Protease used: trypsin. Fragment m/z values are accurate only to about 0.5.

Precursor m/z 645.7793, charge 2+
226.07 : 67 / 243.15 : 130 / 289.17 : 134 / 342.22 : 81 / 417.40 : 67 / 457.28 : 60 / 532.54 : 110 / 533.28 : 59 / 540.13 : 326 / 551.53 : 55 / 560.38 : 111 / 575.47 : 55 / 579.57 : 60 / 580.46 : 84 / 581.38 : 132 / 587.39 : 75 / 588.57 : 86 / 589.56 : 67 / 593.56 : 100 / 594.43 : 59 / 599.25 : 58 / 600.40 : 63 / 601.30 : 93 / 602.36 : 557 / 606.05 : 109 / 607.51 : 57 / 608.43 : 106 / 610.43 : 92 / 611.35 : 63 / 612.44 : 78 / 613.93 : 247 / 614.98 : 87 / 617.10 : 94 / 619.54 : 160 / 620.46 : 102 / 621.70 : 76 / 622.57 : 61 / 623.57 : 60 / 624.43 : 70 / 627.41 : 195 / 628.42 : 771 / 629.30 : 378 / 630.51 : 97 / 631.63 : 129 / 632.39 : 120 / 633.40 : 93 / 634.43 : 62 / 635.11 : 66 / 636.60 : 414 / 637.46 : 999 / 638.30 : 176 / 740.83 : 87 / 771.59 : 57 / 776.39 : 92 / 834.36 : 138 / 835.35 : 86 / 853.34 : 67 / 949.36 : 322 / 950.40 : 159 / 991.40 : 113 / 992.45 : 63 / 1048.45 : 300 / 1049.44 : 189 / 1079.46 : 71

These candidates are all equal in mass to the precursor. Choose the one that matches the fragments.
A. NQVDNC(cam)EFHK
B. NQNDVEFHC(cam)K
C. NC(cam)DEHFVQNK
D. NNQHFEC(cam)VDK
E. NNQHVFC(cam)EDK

Final answer: A, NQVDNC(cam)EFHK.

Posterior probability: 99%
Fragment matches:
* 226.07 = b2-NH3
* 243.15 = b2
* 342.22 = b3
* 457.28 = b4
* 560.38 = y4
* 636.60 = p-H2O++
* 834.36 = y6
* 835.35 = y6 iso1
* 949.36 = y7
* 950.40 = y7 iso1
* 1048.45 = y8
* 1049.44 = y8 iso1